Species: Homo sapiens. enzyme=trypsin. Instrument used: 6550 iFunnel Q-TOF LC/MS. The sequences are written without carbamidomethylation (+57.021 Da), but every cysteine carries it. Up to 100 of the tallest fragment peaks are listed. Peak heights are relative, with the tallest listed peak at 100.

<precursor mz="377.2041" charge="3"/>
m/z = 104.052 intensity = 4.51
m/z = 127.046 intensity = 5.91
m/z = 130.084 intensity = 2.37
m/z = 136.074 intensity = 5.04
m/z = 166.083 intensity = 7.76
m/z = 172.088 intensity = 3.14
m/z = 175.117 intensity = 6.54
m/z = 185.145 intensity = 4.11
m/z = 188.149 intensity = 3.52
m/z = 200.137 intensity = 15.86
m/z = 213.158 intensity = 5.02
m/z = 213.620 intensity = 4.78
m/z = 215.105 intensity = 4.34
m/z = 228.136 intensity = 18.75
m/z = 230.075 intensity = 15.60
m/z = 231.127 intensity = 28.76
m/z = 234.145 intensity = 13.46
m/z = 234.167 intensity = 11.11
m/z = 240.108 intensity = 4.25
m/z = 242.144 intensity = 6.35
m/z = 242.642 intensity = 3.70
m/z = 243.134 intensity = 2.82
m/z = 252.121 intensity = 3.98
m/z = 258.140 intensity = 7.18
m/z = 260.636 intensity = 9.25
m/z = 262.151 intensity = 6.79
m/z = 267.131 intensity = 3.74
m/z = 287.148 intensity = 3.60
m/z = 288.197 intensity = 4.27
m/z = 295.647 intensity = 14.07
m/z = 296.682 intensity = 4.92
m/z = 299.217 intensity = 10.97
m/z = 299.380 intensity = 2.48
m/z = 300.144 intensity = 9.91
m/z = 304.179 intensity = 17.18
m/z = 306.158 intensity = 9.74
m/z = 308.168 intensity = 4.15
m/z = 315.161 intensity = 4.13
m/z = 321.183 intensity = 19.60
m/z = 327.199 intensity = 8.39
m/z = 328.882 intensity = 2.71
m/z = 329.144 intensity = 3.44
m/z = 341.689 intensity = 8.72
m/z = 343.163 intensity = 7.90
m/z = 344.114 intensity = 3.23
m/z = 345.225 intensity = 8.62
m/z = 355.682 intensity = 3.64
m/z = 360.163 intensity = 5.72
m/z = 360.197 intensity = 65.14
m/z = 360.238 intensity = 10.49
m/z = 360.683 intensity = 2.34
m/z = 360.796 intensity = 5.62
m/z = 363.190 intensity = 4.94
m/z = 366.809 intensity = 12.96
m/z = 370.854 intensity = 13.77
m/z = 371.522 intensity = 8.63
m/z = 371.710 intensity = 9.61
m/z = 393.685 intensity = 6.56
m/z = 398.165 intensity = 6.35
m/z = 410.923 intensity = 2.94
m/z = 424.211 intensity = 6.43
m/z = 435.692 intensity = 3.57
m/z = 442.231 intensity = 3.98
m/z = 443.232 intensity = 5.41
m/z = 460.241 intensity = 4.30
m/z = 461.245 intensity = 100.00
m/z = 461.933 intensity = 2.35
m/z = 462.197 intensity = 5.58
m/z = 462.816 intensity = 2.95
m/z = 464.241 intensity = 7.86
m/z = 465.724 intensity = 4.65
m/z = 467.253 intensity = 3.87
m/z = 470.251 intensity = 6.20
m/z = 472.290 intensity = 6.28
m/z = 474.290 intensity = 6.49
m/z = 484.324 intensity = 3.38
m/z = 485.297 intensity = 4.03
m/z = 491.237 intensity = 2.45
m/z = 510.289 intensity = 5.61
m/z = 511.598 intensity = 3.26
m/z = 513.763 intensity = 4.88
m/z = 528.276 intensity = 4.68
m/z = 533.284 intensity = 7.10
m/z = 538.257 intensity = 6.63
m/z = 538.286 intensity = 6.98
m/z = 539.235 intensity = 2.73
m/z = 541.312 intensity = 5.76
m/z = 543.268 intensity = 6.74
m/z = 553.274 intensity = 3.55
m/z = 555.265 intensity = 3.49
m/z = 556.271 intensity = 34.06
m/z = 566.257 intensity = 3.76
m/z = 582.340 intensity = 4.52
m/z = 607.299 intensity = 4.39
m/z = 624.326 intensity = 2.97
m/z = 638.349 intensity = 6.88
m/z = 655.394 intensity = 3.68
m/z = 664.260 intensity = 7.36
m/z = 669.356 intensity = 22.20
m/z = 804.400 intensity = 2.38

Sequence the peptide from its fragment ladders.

Precursor record: m/z 377.2041 | charge 3+ | neutral mass 1128.590 Da.

y series, C-terminal end first, starting from the mass of water plus a proton (19.018):
y1 175.117: +156.099 = R
y3 360.197: +185.080 = a gap that could be A + N, or G + Q
y4 461.245: +101.048 = T
The last y ion falls 668.35 short of MH+, which corresponds to an open gap

b ladder (N-terminus first), start = proton (1.007):
b2 228.136: +227.129 = a gap that could be A + R, or L/I + N, or Q + V
b3 327.199: +99.063 = V
b4 442.231: +115.032 = D
b5 556.271: +114.040 = N
b6 669.356: +113.085 = L/I

Combined: <227.129>VDNLT<185.080>R. These steps give only the mass of each gap. Any L could be I.

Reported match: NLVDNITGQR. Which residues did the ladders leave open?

NL accounts for the 227.129 gap (calc. 227.127).
GQ accounts for the 185.080 gap (calc. 185.080).
The peptide's calculated mass is 1128.589 Da.

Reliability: very strong
Fragment ions: 175.117 = y1, 360.197 = y3, 461.245 = y4, 231.127 = y4^2, 228.136 = b2, 327.199 = b3, 442.231 = b4, 556.271 = b5, 669.356 = b6, 172.088 = y3-NH3^2, 443.232 = y4-H2O, 393.685 = y7-NH3^2, 538.257 = b5-H2O, 200.137 = a2, 528.276 = a5, 371.522 = precursor-NH3^3, 213.158 = LV internal, 230.075 = DN internal, 329.144 = VDN internal